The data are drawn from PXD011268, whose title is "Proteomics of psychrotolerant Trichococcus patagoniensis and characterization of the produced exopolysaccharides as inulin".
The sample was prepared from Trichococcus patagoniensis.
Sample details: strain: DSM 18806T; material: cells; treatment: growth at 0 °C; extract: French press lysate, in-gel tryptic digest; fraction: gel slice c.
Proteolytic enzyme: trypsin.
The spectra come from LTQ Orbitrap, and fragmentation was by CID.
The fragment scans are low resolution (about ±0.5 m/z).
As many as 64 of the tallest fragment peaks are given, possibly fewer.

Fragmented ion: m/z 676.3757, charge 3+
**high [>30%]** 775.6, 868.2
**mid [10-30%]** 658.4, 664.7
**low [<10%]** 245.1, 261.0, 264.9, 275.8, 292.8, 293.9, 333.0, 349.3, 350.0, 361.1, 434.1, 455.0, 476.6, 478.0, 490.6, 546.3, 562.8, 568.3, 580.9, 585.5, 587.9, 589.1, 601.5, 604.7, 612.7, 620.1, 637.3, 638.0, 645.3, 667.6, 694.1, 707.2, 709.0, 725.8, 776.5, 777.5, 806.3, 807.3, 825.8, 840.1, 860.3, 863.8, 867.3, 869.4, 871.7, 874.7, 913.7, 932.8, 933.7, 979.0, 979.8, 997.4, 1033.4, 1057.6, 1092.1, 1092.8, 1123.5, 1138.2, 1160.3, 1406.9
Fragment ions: 868.2 y16^2, 775.6 y14^2, 580.9 y11^2, 292.8 b2, 932.8 y17^2, 694.1 y13^2, 637.3 y12^2, 349.3 y6^2
Top candidate: YEGQYLLGTSFARPIIAK, probability 90%
Mods: none
Molecular formula: C95H147N23O26
Explained intensity: 51%
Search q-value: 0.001
Protein match: Argininosuccinate synthase (argG, A0A2T5IMJ8)
Location: 88-105
Measured neutral mass: 2026.105 Da